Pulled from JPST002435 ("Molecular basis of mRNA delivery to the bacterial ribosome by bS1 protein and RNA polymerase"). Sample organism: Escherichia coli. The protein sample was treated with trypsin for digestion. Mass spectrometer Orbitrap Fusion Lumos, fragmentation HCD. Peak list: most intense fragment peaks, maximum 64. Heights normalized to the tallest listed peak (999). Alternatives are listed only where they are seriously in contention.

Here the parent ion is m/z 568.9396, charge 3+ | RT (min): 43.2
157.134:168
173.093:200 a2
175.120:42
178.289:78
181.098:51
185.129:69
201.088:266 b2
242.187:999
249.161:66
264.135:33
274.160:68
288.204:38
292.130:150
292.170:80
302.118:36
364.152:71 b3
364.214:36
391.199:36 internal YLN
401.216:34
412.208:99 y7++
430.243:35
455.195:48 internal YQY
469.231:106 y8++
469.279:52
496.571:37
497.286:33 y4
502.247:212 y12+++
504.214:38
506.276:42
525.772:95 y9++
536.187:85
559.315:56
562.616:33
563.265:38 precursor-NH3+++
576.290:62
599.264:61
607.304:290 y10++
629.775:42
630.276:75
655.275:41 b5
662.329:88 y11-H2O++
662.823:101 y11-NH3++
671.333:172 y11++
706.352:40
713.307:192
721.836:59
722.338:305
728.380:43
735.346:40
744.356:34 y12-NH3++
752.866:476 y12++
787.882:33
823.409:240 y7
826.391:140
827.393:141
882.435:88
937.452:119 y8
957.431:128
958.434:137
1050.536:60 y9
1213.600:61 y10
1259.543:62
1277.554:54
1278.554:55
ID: GE(+14.02)YQYLNPNDHVNK
Estimated confidence: very likely
Other candidates: none close
Modifications: methylation on E2
Formula: C75H109N21O25
Monoisotopic mass: 1703.7903 Da
Share of listed intensity explained: 41%
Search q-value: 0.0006
Source protein: Aspartate ammonia-lyase (aspA, Q8XDS0)
Protein's organism: Escherichia coli